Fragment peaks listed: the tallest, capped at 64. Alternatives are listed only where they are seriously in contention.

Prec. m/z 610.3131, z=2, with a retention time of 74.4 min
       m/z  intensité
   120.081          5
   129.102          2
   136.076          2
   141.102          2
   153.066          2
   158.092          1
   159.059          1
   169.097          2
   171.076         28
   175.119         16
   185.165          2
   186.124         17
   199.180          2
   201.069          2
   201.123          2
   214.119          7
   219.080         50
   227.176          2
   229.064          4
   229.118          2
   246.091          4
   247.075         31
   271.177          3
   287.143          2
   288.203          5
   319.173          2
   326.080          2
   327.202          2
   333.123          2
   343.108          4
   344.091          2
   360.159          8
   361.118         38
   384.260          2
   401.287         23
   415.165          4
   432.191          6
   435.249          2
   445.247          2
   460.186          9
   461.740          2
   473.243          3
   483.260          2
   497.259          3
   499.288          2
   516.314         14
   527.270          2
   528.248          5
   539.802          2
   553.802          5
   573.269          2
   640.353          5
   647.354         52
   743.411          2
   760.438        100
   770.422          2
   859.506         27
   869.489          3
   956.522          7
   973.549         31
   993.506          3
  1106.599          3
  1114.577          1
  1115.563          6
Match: DMNVLMDIIR
Confidence: 99%
Modified residues: none; Elemental formula: C51H90N14O16S2; Share of listed intensity explained: 82%; Backbone bonds with an ion: 8 of 9; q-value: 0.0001; Taxon: Dehalobacter restrictus; Precursor neutral mass: 1218.612 Da
Fragment assignments: 760.438 = y(6), 647.354 = y(5), 219.080 = a(2), 361.118 = b(3), 973.549 = y(8), 247.075 = b(2), 859.506 = y(7), 401.287 = y(3), 186.124 = int. NV-28, 175.119 = y(1), 516.314 = y(4), 460.186 = b(4), 360.159 = int. LMD, 956.522 = y(8)-17, 214.119 = int. NV, 432.191 = a(4), 288.203 = y(2), 246.091 = int. MN, 343.108 = b(3)-18, 229.064 = b(2)-18, 271.177 = y(2)-17, 473.243 = int. LMDI, 743.411 = y(6)-17, 227.176 = int. II, 229.118 = int. DI, 499.288 = y(4)-17, 333.123 = a(3), 327.202 = int. NVL, 573.269 = b(5), 201.123 = int. DI-28, 199.180 = int. II-28, 384.260 = y(3)-17, 344.091 = b(3)-17, 158.092 = y(1)-17

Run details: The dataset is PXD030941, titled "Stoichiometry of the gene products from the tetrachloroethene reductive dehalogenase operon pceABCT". Sample origin: Dehalobacter restrictus. The protease here was trypsin. The peptide ions were fragmented by HCD; the mass spectrometer was Orbitrap Exploris 480.